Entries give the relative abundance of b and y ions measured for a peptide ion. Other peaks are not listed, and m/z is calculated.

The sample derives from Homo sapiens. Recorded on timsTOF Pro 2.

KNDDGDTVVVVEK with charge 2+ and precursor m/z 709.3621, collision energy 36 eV
474.292 100 y(4)
573.361 76 y(5)
746.295 59 b(7)
773.477 48 y(7)
845.364 36 b(8)
944.432 44 b(9)
945.525 58 y(9)
1043.500 27 b(10)

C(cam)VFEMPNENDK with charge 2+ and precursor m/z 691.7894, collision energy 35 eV
260.106 83 b(2)
376.183 44 y(3)
407.175 35 b(3)
536.217 54 b(4)
716.321 72 y(6)
847.361 100 y(7)
976.404 16 y(8)
1123.472 29 y(9)

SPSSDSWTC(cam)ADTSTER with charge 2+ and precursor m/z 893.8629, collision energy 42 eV
272.124 39 b(3)
359.156 49 b(4)
405.209 62 y(3)
474.183 71 b(5)
492.241 43 y(4)
561.215 94 b(6)
593.289 100 y(5)
708.316 61 y(6)
747.294 19 b(7)
779.353 66 y(7)
848.342 32 b(8)
939.384 56 y(8)
1008.373 44 b(9)
1040.431 51 y(9)
1079.410 25 b(10)
1194.437 23 b(11)
1226.511 21 y(10)
1295.484 15 b(12)
1313.543 43 y(11)
1428.570 70 y(12)
1515.602 24 y(13)
1602.634 26 y(14)

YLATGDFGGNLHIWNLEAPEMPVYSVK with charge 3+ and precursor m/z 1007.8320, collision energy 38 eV
277.155 20 b(2)
348.192 37 b(3)
449.239 58 b(4)
496.277 27 y(4)
525.270 49 y(9) 2+
621.288 85 b(6)
625.310 100 y(11) 2+
692.398 36 y(6)
768.356 42 b(7)
773.378 53 b(14) 2+
823.438 26 y(7)
825.378 50 b(8)
830.399 98 b(15) 2+
886.941 90 b(16) 2+
888.455 4 y(15) 2+
951.463 55 b(17) 2+
952.481 48 y(8)
956.985 59 y(16) 2+
986.981 39 b(18) 2+
996.442 53 b(10)
1049.534 47 y(9)
1100.029 42 b(20) 2+
1120.571 69 y(10)
1127.570 37 y(20) 2+
1201.104 8 y(21) 2+
1258.618 48 y(22) 2+
1287.128 40 y(23) 2+
1337.652 39 y(24) 2+
1373.171 36 y(25) 2+